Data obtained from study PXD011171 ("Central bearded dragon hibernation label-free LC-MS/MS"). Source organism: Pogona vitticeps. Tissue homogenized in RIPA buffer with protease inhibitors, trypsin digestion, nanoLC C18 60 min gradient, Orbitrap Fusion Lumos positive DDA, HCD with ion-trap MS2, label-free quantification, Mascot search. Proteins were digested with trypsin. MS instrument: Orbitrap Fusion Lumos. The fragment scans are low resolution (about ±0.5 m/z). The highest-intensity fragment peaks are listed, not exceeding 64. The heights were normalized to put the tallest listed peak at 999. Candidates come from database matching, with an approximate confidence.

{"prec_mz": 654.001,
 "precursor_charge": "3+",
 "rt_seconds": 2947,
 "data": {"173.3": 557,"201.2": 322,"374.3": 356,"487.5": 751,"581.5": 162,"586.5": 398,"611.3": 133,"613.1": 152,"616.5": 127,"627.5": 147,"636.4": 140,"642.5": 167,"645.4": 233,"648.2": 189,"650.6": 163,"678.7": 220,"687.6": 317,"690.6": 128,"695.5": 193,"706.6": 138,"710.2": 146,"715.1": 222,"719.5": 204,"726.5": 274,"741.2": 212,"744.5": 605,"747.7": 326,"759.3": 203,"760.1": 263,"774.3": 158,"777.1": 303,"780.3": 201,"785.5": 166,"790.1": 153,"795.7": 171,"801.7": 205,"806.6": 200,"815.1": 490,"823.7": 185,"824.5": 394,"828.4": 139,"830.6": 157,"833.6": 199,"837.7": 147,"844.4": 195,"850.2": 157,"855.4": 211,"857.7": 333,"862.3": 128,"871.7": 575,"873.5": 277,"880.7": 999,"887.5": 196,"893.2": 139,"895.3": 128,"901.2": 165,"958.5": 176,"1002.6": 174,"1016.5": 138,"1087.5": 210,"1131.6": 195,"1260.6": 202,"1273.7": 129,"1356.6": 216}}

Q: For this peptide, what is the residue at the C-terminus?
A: That is arginine (R).

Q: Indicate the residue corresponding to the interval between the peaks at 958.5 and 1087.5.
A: The spacing comes out at 129.0. That corresponds to glutamate (E), residue mass 129.0.

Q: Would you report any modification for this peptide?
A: Modifications to report: none.

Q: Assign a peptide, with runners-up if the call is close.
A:
#1 SLLEEKEEEEGTVLAQR (secure)

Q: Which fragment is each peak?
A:
- a(2), 173.3
- b(2), 201.2
- y(3), 374.3
- y(4), 487.5
- y(5), 586.5
- p-H2O^3, 648.2
- y(6), 687.6
- y(7)-H2O, 726.5
- y(7), 744.5
- y(14)-H2O^2, 815.1
- y(15)-H2O^2, 871.7
- y(8), 873.5
- y(15)^2, 880.7
- b(8), 958.5
- y(9), 1002.6
- b(9), 1087.5
- y(10), 1131.6
- y(11), 1260.6
- b(11), 1273.7

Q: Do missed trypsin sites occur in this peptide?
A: Yes: after K6 (1 in all).

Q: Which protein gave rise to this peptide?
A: Metabotropic glycine receptor (GPR158, A0A6J0U8M7), residues 63 to 79.

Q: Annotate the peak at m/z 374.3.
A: The m/z 374.3 peak is y(3), meaning the last 3 residues (AQR), charge 1+.